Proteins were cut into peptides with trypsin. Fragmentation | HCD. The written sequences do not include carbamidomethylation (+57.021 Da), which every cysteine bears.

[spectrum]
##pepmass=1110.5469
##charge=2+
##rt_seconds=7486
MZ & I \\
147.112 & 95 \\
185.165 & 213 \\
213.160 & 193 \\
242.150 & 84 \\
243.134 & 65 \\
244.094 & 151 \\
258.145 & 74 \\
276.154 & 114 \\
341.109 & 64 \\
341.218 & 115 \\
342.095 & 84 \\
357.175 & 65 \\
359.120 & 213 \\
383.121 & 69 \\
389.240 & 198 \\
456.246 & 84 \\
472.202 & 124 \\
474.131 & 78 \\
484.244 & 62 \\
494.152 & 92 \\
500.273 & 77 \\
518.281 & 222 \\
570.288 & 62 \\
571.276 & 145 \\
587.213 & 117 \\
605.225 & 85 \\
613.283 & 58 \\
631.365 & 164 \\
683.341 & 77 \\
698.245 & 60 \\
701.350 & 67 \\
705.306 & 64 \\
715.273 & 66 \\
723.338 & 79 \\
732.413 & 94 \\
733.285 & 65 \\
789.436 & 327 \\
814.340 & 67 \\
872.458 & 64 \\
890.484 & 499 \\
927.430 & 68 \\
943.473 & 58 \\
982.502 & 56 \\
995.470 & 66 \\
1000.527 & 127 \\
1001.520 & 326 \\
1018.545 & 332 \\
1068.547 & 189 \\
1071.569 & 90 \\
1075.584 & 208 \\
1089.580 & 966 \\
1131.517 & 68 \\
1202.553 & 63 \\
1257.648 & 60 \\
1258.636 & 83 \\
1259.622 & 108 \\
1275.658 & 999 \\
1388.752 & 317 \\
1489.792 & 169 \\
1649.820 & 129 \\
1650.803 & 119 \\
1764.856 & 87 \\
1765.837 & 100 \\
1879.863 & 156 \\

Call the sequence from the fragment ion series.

Precursor m/z 1110.5469, charge 2+, neutral mass 2219.079 Da.

y ladder from the C-terminus, baseline water + proton = 19.018:
y1 147.112: +128.094 = K
y2 276.154: +129.042 = E
y3 389.240: +113.086 = L/I
y4 518.281: +129.041 = E
y5 631.365: +113.084 = L/I
y6 732.413: +101.048 = T
y7 789.436: +57.023 = G
y8 890.484: +101.048 = T
y9 1018.545: +128.061 = Q
y10 1089.580: +71.035 = A
y11 1275.658: +186.078 = W
y12 1388.752: +113.094 = L/I
y13 1489.792: +101.040 = T
y14 1649.820: +160.028 = C(+57.02)
y15 1764.856: +115.036 = D
Remaining mass between the last y ion and MH+: 455.23 = an unresolved gap

The b series is read from the N-terminus and starts from a proton (1.007):
b2 213.160: +212.153 = a gap that could be L/I + V
b3 341.218: +128.058 = Q
b4 456.246: +115.028 = D
b5 571.276: +115.030 = D
b? 1131.517: +560.241 = an unresolved gap
b? 1202.553: +71.036 = A

From these steps alone: [212.153]QDDCTLWAQTGTLELEK. Any L could be I.

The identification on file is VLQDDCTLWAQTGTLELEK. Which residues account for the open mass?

VL accounts for the 212.153 gap (calc. 212.152).
Total: 2219.078 Da calculated, 2219.079 Da from the precursor.

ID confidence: 99%
Marked peaks: 147.112: y1; 276.154: y2; 389.240: y3; 518.281: y4; 631.365: y5; 732.413: y6; 789.436: y7; 890.484: y8; 1018.545: y9; 1089.580: y10; 1275.658: y11; 1388.752: y12; 1489.792: y13; 1649.820: y14; 1764.856: y15; 1879.863: y16; 213.160: b2; 341.218: b3; 456.246: b4; 571.276: b5; 1131.517: b9; 1202.553: b10; 258.145: y2-H2O; 500.273: y4-H2O; 1000.527: y9-H2O; 1001.520: y9-NH3; 1071.569: y10-H2O; 1257.648: y11-H2O; 1258.636: y11-NH3; 995.470: y17-H2O^2+; 814.340: b7-H2O; 927.430: b8-H2O; 185.165: a2; 242.150: internal-LQ; 243.134: internal-LE; 244.094: internal-QD; 357.175: internal-LQD; 359.120: internal-QDD; 472.202: internal-LQDD